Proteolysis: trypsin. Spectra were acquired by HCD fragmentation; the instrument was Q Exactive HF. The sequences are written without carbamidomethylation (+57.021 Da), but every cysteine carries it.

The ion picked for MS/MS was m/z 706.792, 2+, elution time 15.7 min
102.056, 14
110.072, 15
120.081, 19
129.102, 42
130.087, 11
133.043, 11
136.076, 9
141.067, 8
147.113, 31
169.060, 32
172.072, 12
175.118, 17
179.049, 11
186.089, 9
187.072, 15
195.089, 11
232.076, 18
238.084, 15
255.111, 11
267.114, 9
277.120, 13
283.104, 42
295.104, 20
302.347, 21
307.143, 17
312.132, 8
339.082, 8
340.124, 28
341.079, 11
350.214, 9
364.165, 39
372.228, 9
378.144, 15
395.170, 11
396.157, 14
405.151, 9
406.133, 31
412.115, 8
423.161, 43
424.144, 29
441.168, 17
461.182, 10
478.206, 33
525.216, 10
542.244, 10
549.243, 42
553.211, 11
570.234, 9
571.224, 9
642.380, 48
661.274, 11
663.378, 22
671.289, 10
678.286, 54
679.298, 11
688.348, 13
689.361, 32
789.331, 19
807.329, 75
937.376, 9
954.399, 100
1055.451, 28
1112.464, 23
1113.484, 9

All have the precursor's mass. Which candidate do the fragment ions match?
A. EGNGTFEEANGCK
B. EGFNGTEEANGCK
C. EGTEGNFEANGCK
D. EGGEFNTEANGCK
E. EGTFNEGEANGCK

A; EGNGTFEEANGCK. Matched b and y ions per candidate: 11 for A, 8 for B, 7 for C, 7 for D and 7 for E.

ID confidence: very high, 99%
Fragment ions: a1 = 102.056, immonium F = 120.081, y1-H2O = 129.102, y1-NH3 = 130.087, immonium C(cam) = 133.043, y1 = 147.113, b2-H2O = 169.060, int. GN = 172.072, int. AN = 186.089, b2 = 187.072, int. FE = 277.120, b3-H2O = 283.104, y2 = 307.143, b4-H2O = 340.124, y3 = 364.165, b5-H2O = 441.168, y4-NH3 = 461.182, y4 = 478.206, y5 = 549.243, y6 = 678.286, y7 = 807.329, y8-NH3 = 937.376, y8 = 954.399, y9 = 1055.451, y10 = 1112.464